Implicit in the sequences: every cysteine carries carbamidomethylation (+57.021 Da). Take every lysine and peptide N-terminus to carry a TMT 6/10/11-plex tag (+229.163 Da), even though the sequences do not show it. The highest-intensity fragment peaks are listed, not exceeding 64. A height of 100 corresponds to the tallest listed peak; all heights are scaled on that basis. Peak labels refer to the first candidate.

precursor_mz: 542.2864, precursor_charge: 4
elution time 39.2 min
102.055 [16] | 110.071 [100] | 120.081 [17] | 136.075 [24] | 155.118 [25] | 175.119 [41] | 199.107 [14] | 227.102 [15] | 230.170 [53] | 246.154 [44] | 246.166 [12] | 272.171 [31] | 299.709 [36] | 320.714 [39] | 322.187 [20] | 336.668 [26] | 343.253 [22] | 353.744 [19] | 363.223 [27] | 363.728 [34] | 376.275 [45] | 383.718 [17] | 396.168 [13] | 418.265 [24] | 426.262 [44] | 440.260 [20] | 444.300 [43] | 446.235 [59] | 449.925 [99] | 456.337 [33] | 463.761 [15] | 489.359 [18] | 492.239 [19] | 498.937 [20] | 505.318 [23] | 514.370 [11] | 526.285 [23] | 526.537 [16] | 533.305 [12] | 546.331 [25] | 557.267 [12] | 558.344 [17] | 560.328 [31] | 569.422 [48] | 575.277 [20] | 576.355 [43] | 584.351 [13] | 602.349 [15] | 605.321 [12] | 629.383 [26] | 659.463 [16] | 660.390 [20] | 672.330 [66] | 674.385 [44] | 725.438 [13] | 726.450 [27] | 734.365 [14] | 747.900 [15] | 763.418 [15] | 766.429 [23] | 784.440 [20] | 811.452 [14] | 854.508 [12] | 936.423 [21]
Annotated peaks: 102.055 = imm(E) | 110.071 = imm(H) | 120.081 = imm(F) | 175.119 = y1 | 199.107 = int. PE-CO | 227.102 = int. PE | 230.170 = cleaved tag | 246.154 = y2 | 336.668 = y6 2+ | 343.253 = b1 | 353.744 = b4 2+ | 418.265 = b5 2+ | 446.235 = y4 | 449.925 = b9 3+ | 456.337 = b2 | 498.937 = b10 3+ | 526.285 = precursor-CH4SO 4+ | 526.537 = precursor-CH4SO 4+ M+1 | 557.267 = y5-H2O | 560.328 = b7 2+ | 569.422 = b3 | 575.277 = y5 | 672.330 = y6 | 674.385 = b9 2+ | 747.900 = b10 2+
Best candidate: IILHEFHLDM[Oxidation]PEAEAR
Assignment confidence: firm, 99%
Next best: none close
Modifications: oxidation on M10 | Molecular formula: C94[13C]4H153N24[15N]O28S | Theoretical neutral mass: 2165.1142 Da | Precursor error: +1.1 ppm | Explained intensity: 50% | Cleavages seen: 12 of 15 | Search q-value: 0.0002 | Observed mass: 2165.116 Da | Order taken from the database: F6-H7, L8-D9, A13-E14

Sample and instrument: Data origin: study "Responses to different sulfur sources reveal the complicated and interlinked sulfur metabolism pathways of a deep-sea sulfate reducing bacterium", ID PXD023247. Species: Oceanidesulfovibrio marinus. Conditions of this sample: run type: fraction series; strain: CS1; material: cells. Protease used: trypsin. These are HCD spectra acquired on Q Exactive Plus.